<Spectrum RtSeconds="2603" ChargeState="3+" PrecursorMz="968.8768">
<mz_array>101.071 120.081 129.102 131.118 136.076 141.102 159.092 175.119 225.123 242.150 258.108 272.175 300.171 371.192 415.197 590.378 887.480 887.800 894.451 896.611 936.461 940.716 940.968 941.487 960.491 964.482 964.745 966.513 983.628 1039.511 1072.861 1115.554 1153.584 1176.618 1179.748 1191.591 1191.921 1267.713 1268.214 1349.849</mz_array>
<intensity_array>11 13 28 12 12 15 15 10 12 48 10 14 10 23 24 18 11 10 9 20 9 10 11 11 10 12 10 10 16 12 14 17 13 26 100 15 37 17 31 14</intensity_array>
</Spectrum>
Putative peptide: IQEPISTEETWLQGIPVSPGIALGKIK
Assignment confidence: about even, 60%
Annotation: [(101.071, "imm. Q"), (129.102, "y1-H2O"), (159.092, "imm. W"), (225.123, "b2-NH3"), (242.150, "b2"), (371.192, "b3"), (590.378, "y12²⁺"), (983.628, "y10"), (1179.748, "y12"), (1267.713, "y24²⁺"), (1268.214, "y24²⁺ 13C"), (1349.849, "y14")]

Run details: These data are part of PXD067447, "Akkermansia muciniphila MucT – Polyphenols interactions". Derived from Akkermansia muciniphila ATCC BAA-835. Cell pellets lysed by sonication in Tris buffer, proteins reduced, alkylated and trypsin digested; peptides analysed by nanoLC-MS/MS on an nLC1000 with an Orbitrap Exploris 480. Sample conditions: strain: MucT (ATCC BAA-835); material: cells; medium: basal medium; treatment: vehicle control; time: 21 h. Enzyme used for proteolysis: trypsin. The mass spectrometer used was Orbitrap Exploris 480, with HCD as the fragmentation method.